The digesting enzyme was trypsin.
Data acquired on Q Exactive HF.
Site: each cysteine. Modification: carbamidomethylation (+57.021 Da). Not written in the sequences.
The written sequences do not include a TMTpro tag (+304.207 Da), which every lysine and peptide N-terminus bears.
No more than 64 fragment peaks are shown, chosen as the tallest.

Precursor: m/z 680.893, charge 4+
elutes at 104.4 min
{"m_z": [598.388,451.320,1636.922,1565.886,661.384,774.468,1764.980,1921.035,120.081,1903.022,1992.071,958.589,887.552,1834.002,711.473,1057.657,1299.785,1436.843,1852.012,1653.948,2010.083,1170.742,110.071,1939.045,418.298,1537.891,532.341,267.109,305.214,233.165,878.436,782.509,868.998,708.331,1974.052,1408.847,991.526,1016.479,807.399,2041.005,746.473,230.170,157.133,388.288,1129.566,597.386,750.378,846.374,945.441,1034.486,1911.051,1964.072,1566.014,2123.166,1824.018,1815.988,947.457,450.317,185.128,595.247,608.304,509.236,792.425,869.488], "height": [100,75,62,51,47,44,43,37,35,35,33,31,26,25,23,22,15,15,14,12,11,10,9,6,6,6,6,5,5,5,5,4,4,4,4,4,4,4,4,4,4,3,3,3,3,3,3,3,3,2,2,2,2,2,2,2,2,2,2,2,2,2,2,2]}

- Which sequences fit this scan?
  INEILAVLEHEAQSSALFK (high, 99%)

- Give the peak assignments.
  H immonium (110.071), F immonium (120.081), int LA-CO (157.133), int LA (185.128), int EH (267.109), tag ion (305.214), b1 (418.298), y1 (451.320), int LEHE (509.236), b2 (532.341), y2 (598.388), b3 (661.384), y3 (711.473), a4 (746.473), b4 (774.468), y4 (782.509), b5 (887.552), b6 (958.589), b7 (1057.657), b8 (1170.742), b9 (1299.785), a10 (1408.847), b10 (1436.843), a11 (1537.891), b11 (1565.886), b12 (1636.922), b13 (1764.980), y14-H2O (1815.988), a14 (1824.018), y14 (1834.002), b14 (1852.012), a15 (1911.051), b15-H2O (1921.035), b15 (1939.045), b16-H2O (1992.071), b16 (2010.083), b17 (2123.166)